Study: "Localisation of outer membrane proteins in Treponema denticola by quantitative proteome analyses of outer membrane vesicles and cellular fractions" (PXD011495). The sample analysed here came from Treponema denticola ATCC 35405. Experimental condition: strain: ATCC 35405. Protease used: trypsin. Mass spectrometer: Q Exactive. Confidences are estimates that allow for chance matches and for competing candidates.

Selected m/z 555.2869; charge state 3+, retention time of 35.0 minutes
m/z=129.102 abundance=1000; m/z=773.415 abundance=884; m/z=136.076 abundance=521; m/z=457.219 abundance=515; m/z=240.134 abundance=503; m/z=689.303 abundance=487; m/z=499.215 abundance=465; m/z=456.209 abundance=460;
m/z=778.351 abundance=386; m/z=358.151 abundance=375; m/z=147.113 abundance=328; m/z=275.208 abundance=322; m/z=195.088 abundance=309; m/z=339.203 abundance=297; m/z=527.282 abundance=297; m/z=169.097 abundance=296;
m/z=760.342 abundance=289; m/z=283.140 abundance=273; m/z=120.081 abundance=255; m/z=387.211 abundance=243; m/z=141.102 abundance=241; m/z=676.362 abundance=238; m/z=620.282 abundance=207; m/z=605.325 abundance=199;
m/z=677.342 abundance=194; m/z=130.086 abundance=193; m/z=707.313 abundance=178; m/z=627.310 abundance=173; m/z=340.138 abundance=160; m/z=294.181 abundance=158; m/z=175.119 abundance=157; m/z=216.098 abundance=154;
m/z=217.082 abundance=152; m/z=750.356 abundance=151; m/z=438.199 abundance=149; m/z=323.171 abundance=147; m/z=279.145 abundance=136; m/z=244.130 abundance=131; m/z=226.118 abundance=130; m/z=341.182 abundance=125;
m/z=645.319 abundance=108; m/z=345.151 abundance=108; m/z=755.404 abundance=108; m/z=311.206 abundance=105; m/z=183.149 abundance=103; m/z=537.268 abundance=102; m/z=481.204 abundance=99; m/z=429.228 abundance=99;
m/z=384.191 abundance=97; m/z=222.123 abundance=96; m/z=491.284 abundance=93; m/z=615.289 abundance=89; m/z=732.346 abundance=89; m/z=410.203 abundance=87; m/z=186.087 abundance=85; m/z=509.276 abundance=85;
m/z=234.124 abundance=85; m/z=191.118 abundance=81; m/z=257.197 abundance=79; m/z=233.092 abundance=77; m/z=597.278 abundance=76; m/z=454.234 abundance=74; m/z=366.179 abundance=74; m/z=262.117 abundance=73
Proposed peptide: HGYVYSAIPANTDKK 99%
Monoisotopic mass: 1662.8366 Da; Explained intensity: 67%; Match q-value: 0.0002; Protein match: Peptidase T (pepT, Q73P74); Neutral mass: 1662.839 Da
Peak identities:
147.11	y(1)
275.21	y(2)
491.28	y(4)
605.33	y(5)
676.36	y(6)
773.42	y(7)
387.21	y(7)++
195.09	b(2)
358.15	b(3)
457.22	b(4)
620.28	b(5)
707.31	b(6)
778.35	b(7)
129.10	y(1)-H2O
130.09	y(1)-NH3
257.20	y(2)-H2O
755.40	y(7)-H2O
340.14	b(3)-H2O
689.30	b(6)-H2O
345.15	b(6)-H2O++
760.34	b(7)-H2O
750.36	a(7)
141.10	PA-CO internal
169.10	PA internal
186.09	AN internal
216.10	NT internal
217.08	TD internal
244.13	DK internal
283.14	PAN internal
384.19	PANT internal
499.22	PANTD internal
627.31	PANTDK internal
136.08	immonium Y